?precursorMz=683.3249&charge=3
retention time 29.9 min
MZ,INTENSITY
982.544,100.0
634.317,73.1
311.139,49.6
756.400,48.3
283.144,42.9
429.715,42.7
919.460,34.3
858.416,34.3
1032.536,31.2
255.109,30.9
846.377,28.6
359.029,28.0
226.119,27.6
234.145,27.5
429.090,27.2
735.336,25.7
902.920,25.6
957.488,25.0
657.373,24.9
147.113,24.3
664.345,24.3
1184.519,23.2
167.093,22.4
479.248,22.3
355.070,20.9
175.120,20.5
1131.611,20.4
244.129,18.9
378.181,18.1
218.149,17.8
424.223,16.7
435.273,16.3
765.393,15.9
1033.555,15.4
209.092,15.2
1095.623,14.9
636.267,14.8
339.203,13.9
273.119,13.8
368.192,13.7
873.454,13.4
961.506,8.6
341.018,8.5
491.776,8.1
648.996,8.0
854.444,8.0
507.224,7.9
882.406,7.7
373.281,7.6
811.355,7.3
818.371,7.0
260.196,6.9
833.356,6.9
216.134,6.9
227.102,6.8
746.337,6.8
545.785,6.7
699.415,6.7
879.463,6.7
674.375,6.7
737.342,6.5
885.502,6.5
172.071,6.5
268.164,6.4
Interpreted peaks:
147.113 → y1 +K
218.149 → y2 +A
378.181 → y3 +C(+57.02)
507.224 → y4 +E
636.267 → y5 +E
735.336 → y6 +V
882.406 → y7 +F
1184.519 → y10 +GNM
746.337 → y12 2+ +LH(+57.02)
846.377 → y14 2+ +AE
902.920 → y15 2+ +L
244.129 → b2 +DK
737.342 → y12-H2O 2+
226.119 → b2-H2O
227.102 → b2-NH3
339.203 → b3-H2O
424.223 → b7-NH3 2+
216.134 → a2
Proposed sequence: DKLAELH(+57.02)GNMFVEEC(+57.02)AK, 0.60; else DKLAELHGNM(+57.02)FVEEC(+57.02)AK, 0.10; else something else, 0.30
Same sequence; the site is what is uncertain.

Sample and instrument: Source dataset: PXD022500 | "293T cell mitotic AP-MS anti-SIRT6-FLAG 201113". Taxonomy: Homo sapiens. Recorded for this sample: strain: HEK293T; material: cells; treatment: paclitaxel (mitotic arrest); time: mitosis; medium: DMEM with 10% fetal bovine serum; extract: anti-FLAG immunoprecipitation, in-gel digest. Protein cleavage by trypsin. MS/MS on Q Exactive HF, fragmentation by HCD.